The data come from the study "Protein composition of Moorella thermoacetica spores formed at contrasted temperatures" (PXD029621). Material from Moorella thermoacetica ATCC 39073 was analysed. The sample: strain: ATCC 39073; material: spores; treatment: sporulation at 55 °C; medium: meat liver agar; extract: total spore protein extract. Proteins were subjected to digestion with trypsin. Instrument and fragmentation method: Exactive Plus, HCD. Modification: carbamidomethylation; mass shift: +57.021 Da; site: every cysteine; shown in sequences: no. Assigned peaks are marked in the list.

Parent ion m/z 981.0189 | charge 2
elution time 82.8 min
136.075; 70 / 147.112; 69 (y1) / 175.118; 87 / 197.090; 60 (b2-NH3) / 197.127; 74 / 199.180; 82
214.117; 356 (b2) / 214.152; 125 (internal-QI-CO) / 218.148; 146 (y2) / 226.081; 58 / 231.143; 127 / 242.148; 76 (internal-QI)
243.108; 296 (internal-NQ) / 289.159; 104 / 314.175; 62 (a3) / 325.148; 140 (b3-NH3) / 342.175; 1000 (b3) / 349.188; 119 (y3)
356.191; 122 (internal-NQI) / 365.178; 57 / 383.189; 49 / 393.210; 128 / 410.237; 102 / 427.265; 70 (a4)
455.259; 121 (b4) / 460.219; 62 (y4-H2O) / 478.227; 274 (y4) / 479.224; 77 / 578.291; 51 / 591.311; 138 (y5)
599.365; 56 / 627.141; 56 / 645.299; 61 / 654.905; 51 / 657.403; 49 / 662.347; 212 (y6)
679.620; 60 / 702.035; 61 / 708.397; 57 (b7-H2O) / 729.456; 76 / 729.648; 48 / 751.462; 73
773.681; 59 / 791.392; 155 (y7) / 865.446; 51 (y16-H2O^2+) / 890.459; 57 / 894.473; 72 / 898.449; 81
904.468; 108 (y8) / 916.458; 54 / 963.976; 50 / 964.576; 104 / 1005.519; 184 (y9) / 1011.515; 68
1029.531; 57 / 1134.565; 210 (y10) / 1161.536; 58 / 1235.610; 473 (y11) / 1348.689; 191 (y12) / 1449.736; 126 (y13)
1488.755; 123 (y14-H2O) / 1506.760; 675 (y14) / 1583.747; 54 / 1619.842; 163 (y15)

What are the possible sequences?
VNQIGTLTETLEAIEMAK
Reliability: 0.99

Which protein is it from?
Enolase (eno, Q2RLT8), residues 338 to 355 (shared; other genes: 1).

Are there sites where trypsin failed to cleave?
It has none.